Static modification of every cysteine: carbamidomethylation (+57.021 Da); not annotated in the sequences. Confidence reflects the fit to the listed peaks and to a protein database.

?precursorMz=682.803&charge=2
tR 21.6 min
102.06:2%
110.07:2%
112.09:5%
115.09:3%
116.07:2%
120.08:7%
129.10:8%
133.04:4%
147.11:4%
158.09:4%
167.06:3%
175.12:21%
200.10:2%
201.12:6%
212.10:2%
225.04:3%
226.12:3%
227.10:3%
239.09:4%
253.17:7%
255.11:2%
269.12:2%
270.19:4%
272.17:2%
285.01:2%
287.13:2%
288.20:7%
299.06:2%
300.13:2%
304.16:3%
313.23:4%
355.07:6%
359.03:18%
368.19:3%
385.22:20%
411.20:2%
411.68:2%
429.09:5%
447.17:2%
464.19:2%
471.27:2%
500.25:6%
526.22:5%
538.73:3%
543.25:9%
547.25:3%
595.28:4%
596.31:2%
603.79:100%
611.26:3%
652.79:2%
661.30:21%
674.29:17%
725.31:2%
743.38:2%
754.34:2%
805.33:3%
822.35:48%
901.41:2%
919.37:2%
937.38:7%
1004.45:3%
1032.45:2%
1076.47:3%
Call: [Carbamyl]-DIRDPNFCER
Estimated confidence: very strong
Modified residues: carbamylation on the N-terminus
Chemical formula: C55H85N19O20S
Marked peaks: 102.06 E immonium, 112.09 R-NH3 immonium, 120.08 F immonium, 133.04 C(cam) immonium, 158.09 y1-NH3, 175.12 y1, 212.10 PN internal, 270.19 IR internal, 287.13 y2-NH3, 304.16 y2, 385.22 IRD internal, 411.20 b3-NH3, 411.68 y6²⁺, 447.17 y3-NH3, 464.19 y3, 526.22 b4-NH3, 538.73 y8-NH3²⁺, 543.25 b4, 547.25 y8²⁺, 595.28 y9-NH3²⁺, 603.79 y9²⁺, 611.26 y4, 674.29 parent-NH3²⁺, 725.31 y5, 754.34 b6, 805.33 y6-NH3, 822.35 y6, 901.41 b7, 919.37 y7-H2O, 937.38 y7, 1076.47 y8-NH3

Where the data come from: The biological source of the sample is Homo sapiens. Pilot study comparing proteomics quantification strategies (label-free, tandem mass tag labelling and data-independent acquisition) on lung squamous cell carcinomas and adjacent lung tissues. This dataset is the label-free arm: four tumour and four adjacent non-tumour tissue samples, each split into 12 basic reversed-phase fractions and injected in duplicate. Experimental condition: material: lung tissue; clinical group: lung squamous cell carcinoma tumor; method: label-free LC-MS/MS, Q Exactive, basic reversed-phase fractionation; fraction: bRPLC fraction 11. Cleaved with trypsin. Fragmentation | HCD.